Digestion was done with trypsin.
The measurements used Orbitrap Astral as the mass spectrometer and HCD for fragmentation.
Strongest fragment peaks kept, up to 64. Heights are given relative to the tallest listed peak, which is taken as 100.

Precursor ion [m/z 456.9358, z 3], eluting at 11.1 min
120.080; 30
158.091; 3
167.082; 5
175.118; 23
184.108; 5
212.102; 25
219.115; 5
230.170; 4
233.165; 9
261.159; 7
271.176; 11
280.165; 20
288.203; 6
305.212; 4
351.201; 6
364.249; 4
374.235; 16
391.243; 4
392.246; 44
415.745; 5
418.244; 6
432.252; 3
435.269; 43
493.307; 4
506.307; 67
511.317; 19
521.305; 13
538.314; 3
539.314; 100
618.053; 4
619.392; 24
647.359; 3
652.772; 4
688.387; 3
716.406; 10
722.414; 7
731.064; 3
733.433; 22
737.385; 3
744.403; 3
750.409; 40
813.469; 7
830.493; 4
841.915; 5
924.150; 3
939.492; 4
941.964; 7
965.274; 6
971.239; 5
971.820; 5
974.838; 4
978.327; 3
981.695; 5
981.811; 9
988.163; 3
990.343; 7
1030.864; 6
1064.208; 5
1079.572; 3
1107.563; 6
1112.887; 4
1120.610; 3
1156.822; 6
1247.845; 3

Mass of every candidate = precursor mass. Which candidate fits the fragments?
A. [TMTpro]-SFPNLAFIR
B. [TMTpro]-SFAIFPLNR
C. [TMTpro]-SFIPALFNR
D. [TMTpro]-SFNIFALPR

Result: A, [TMTpro]-SFPNLAFIR.

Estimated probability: 99%
Assignments: imm F at 120.080, y_1-NH3 at 158.091, y_1 at 175.118, PN-CO internal at 184.108, PN internal at 212.102, AF internal at 219.115, FI-CO internal at 233.165, FI internal at 261.159, y_2-NH3 at 271.176, y_2 at 288.203, whole tag at 305.212, a_1 at 364.249, b_1 at 392.246, y_7++ at 415.745, y_3-NH3 at 418.244, y_3 at 435.269, y_4 at 506.307, a_2 at 511.317, b_2-H2O at 521.305, b_2 at 539.314, y_5 at 619.392, y_6-NH3 at 716.406, a_4 at 722.414, y_6 at 733.433, b_4 at 750.409, y_7 at 830.493